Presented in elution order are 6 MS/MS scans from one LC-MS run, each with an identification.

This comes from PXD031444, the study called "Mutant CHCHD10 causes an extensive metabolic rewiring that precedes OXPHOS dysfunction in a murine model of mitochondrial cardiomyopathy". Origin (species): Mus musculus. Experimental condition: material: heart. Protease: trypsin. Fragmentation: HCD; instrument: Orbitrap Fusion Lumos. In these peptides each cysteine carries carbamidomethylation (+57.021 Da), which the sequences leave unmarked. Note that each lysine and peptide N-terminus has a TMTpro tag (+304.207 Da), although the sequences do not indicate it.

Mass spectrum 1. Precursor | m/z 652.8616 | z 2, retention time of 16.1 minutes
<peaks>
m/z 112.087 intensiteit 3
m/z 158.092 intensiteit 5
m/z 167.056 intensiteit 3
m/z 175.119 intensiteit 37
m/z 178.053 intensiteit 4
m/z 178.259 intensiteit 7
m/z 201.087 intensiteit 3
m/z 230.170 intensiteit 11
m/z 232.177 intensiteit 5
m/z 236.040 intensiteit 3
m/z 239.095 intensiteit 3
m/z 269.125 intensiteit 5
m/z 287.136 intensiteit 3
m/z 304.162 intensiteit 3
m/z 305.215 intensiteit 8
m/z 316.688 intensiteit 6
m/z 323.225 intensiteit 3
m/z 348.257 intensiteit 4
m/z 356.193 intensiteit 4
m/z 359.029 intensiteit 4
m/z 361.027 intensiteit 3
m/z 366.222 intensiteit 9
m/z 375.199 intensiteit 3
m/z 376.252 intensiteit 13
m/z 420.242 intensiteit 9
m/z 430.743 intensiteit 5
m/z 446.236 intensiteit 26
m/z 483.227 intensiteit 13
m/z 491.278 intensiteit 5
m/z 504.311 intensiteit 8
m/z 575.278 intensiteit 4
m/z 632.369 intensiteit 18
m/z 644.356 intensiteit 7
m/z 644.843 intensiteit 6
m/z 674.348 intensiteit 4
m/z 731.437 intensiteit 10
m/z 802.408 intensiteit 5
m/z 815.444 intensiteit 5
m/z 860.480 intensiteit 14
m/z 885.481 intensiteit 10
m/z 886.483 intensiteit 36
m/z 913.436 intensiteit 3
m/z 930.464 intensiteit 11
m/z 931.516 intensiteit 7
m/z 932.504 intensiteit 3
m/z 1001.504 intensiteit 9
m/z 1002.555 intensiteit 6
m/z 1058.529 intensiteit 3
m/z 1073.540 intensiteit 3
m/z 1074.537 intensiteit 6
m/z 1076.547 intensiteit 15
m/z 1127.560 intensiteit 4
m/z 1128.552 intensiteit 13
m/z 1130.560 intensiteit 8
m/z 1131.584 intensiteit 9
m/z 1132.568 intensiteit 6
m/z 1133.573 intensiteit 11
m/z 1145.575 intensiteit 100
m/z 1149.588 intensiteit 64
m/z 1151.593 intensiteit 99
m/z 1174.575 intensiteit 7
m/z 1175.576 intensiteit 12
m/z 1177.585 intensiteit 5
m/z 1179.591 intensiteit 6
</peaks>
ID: DAPVTSGPTR
Probability correct: 0.90
Protein match: Striated muscle-specific serine/threonine-protein kinase (Speg, Q62407); Residues: 2787-2796
Assignments: [(112.087, "imm(R-NH3)"), (158.092, "y1-NH3"), (175.119, "y1"), (305.215, "intact tag"), (356.193, "y3-NH3"), (420.242, "b1"), (491.278, "b2"), (885.481, "y9"), (932.504, "b7")]
Likely interfering peptide: AQQVEAAER/2 at m/z 653.36, with y2 304.162, y3 375.199, y4 446.236, b2 504.311, y5 575.278, b3 632.369, y6 674.348, b4 731.437, y7 802.408, b5 860.480, y8 930.464, b6 931.516, b7 1002.555

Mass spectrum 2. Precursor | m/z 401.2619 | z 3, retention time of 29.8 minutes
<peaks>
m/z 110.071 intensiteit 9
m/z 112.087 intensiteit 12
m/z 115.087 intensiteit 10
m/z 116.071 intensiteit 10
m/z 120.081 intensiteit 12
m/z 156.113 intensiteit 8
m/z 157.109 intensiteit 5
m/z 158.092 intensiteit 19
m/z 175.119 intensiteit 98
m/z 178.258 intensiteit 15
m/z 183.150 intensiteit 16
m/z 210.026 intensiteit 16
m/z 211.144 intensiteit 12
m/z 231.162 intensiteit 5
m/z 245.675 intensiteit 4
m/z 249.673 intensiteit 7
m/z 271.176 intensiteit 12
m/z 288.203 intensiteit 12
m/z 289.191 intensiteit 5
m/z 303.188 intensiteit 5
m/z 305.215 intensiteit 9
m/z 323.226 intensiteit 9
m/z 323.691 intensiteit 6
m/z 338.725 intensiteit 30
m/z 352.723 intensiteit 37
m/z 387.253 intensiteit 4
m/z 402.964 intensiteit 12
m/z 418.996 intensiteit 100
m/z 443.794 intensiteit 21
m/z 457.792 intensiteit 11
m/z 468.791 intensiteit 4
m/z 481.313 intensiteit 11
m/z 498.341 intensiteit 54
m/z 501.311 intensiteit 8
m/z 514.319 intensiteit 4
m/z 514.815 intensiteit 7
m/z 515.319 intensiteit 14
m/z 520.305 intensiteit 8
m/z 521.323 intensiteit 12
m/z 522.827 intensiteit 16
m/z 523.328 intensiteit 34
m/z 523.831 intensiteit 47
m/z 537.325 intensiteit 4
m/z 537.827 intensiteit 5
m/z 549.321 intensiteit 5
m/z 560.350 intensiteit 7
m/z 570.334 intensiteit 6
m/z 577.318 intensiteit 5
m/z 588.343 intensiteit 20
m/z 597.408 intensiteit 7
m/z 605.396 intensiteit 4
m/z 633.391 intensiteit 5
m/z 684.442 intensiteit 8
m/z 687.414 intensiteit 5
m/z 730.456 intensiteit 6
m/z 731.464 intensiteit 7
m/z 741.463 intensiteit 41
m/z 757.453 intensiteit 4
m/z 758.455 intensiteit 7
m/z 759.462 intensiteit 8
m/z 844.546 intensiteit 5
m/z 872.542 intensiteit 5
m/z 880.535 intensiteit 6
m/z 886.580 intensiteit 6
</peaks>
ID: RGSVPILR
Probability correct: 0.99
Protein match: Protein 4.2 (Epb42, P49222); Residues: 246-253
Assignments: [(112.087, "imm(R-NH3)"), (157.109, "y1-H2O"), (158.092, "y1-NH3"), (175.119, "y1"), (231.162, "b1++"), (249.673, "y4++"), (271.176, "y2-NH3"), (288.203, "y2"), (303.188, "b3++"), (305.215, "intact tag"), (352.723, "b4++"), (457.792, "b6++"), (481.313, "y4-NH3"), (498.341, "y4"), (501.311, "b2-NH3"), (588.343, "b3-NH3"), (597.408, "y5"), (684.442, "y6"), (687.414, "b4-NH3"), (741.463, "y7")]

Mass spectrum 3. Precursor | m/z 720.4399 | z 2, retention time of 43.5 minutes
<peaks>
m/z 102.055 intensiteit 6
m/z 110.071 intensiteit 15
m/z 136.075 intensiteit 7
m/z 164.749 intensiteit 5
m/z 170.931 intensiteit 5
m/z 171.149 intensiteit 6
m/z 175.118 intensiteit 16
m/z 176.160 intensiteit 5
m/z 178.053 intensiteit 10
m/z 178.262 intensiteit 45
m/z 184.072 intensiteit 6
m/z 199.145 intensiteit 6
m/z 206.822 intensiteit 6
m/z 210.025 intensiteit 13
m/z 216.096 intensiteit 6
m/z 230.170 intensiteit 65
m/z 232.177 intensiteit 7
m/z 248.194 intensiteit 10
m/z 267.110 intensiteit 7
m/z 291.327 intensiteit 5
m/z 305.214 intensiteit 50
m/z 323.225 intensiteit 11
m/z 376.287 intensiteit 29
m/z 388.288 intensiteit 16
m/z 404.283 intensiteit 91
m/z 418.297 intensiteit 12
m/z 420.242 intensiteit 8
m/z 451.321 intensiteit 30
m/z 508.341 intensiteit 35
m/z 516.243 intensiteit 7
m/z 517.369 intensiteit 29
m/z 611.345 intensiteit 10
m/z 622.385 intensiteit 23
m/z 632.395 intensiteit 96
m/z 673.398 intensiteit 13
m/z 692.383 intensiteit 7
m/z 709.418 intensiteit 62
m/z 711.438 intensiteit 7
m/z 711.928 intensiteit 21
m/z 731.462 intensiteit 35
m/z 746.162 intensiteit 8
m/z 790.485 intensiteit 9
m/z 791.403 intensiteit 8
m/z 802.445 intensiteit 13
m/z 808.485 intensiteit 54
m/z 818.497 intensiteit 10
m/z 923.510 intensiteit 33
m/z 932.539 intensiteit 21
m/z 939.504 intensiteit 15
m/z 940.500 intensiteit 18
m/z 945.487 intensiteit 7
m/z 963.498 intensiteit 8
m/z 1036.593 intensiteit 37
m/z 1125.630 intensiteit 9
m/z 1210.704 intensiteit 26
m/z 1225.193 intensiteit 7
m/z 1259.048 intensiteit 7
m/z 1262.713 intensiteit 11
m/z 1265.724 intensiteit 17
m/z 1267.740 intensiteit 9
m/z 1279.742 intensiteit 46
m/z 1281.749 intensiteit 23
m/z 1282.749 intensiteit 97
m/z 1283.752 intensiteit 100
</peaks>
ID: VIDVSNGK
Probability correct: 0.99
Protein match: Quinone oxidoreductase-like protein 1 (Cryzl1, Q921W4); Residues: 195-202
Assignments: [(305.214, "intact tag"), (376.287, "a1"), (404.283, "b1"), (451.321, "y1"), (508.341, "y2"), (517.369, "b2"), (622.385, "y3"), (632.395, "b3"), (709.418, "y4"), (711.438, "p-H2O++"), (711.928, "p-NH3++"), (731.462, "b4"), (808.485, "y5"), (818.497, "b5"), (923.510, "y6"), (932.539, "b6"), (1036.593, "y7")]

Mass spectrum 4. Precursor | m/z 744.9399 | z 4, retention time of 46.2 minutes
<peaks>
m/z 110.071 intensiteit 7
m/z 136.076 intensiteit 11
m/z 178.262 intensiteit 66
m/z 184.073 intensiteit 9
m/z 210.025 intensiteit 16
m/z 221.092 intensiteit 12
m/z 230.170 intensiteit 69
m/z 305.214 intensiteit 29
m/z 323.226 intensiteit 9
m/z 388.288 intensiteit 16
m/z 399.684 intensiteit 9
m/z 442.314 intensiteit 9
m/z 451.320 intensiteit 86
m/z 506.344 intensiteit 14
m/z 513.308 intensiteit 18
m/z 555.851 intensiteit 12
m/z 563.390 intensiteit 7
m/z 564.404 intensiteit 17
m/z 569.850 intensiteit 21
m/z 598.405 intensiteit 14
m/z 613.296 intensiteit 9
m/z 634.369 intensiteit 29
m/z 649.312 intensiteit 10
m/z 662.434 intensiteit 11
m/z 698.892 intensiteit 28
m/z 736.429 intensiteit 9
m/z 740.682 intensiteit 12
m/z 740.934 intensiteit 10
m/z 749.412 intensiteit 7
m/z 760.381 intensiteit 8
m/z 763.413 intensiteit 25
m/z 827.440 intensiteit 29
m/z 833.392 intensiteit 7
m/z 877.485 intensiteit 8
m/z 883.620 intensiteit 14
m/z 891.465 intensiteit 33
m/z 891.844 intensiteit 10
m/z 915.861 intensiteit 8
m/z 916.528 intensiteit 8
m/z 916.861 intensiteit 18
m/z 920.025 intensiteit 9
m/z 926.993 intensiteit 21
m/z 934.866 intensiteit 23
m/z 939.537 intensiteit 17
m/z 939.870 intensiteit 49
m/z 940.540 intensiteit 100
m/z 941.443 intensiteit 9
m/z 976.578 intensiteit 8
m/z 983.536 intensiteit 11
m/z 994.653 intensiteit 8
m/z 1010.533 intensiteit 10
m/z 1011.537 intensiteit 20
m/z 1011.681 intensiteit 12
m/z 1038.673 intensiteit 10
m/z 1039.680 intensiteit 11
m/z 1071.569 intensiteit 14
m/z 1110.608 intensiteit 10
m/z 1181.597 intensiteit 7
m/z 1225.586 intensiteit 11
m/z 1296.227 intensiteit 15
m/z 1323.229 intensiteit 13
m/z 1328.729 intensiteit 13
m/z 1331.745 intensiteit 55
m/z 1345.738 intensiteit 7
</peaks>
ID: CKQLEEEQQALQKK
Probability correct: 0.99
Protein match: Tropomyosin beta chain (Tpm2, P58774); Residues: 36-49
Assignments: [(305.214, "intact tag"), (442.314, "y2++"), (451.320, "y1"), (506.344, "y3++"), (513.308, "b3++"), (569.850, "b4++"), (598.405, "y5++"), (634.369, "b5++"), (662.434, "y6++"), (698.892, "b6++"), (740.682, "p-NH3++++"), (740.934, "p-NH3++++ isotope"), (763.413, "b7++"), (827.440, "b8++"), (883.620, "y2"), (891.465, "b9++"), (920.025, "y10++"), (926.993, "b10++"), (976.578, "y11++"), (983.536, "b11++"), (994.653, "y3-NH3"), (1011.681, "y3")]

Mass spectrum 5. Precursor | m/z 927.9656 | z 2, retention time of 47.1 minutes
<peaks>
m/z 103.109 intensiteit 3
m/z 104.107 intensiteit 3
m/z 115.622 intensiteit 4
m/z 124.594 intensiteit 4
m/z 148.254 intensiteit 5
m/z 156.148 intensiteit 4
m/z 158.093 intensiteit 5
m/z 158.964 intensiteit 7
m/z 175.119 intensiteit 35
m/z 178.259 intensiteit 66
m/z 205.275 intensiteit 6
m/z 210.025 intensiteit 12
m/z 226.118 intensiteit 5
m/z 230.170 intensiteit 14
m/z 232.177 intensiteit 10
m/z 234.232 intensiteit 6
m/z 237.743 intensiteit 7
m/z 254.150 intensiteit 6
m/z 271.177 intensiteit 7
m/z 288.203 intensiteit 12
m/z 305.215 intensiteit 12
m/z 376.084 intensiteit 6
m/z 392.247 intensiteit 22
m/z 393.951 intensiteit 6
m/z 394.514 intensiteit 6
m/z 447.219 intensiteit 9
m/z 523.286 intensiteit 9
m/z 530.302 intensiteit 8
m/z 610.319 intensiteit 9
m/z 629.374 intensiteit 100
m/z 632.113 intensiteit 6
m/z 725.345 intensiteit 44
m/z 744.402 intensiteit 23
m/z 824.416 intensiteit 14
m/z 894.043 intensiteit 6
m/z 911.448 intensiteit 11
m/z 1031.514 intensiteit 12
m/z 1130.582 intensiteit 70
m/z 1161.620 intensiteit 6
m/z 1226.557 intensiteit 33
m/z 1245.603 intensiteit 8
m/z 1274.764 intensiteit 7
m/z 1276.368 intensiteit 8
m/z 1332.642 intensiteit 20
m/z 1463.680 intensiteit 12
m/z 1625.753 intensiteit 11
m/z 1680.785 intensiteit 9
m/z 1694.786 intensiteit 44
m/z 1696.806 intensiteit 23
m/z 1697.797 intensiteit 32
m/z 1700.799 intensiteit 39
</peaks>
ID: SMSDVSAEDVQNLR
Probability correct: 0.99
Protein match: LIM domain only 7 (Lmo7, A0AAQ4VMW3); Residues: 652-665
Assignments: [(158.093, "y1-NH3"), (175.119, "y1"), (271.177, "y2-NH3"), (288.203, "y2"), (305.215, "intact tag"), (392.247, "b1"), (523.286, "b2"), (530.302, "y4"), (610.319, "b3"), (629.374, "y5"), (725.345, "b4"), (744.402, "y6"), (824.416, "b5"), (911.448, "b6"), (1031.514, "y9"), (1130.582, "y10"), (1226.557, "b9"), (1245.603, "y11"), (1332.642, "y12"), (1463.680, "y13")]

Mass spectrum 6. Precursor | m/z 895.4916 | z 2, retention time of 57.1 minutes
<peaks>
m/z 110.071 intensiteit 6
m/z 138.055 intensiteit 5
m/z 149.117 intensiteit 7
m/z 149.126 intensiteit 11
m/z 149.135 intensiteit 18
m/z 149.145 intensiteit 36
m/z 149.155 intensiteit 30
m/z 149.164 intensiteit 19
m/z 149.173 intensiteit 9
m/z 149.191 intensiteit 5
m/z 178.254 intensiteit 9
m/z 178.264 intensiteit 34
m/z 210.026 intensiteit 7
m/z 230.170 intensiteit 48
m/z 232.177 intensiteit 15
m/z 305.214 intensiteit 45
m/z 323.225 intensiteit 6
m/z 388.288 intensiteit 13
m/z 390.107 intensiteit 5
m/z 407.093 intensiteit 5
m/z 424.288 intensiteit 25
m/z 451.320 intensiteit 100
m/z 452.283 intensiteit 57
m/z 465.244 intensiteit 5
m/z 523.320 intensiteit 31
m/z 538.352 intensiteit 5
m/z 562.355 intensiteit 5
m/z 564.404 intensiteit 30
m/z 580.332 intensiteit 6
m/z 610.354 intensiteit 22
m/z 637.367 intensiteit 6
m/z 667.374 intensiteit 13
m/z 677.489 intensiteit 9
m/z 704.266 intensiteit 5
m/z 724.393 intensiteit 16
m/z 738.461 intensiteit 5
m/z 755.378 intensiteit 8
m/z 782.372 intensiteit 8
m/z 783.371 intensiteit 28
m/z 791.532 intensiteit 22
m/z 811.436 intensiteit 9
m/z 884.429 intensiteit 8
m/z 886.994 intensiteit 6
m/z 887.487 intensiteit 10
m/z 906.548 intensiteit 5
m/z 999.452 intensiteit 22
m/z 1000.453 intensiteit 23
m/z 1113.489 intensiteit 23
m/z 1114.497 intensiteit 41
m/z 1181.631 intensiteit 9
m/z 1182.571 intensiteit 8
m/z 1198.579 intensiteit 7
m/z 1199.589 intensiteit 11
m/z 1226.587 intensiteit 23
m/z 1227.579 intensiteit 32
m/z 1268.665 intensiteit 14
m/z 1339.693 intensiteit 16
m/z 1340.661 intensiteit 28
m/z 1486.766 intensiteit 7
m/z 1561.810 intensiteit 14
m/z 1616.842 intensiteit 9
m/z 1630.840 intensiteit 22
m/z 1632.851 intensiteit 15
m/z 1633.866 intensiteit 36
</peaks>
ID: FASGGCDNLIK
Probability correct: 0.99
Protein match: Protein SEC13 homolog (Sec13, Q9D1M0); Residues: 182-192
Assignments: [(305.214, "intact tag"), (390.107, "internal CDN"), (424.288, "a1"), (451.320, "y1"), (452.283, "b1"), (523.320, "b2"), (564.404, "y2"), (610.354, "b3"), (667.374, "b4"), (677.489, "y3"), (724.393, "b5"), (791.532, "y4"), (884.429, "b6"), (999.452, "b7"), (1000.453, "b7 isotope"), (1113.489, "b8"), (1198.579, "a9"), (1226.587, "b9")]